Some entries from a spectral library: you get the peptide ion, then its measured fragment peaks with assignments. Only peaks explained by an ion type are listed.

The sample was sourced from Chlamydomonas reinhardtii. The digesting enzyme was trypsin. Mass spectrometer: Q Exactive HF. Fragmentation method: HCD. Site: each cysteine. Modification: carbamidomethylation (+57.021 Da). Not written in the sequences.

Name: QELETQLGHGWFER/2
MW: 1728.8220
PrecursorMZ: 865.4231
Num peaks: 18
120.081 911 Imm-F
158.092 179 y(1)-NH3+
159.092 249 Imm-W
175.119 999 y(1)+
230.114 548 a(2)+
240.098 470 b(2)-H2O+
241.081 196 b(2)-NH3+
258.109 486 b(2)+
353.182 235 b(3)-H2O+
354.168 194 b(3)-NH3+
451.228 158 y(3)+
694.329 372 y(5)+
831.390 193 y(6)+
888.410 542 y(7)+
1001.494 388 y(8)+
1129.554 208 y(9)+
1230.601 369 y(10)+
1359.647 167 y(11)+
Probability correct: 0.99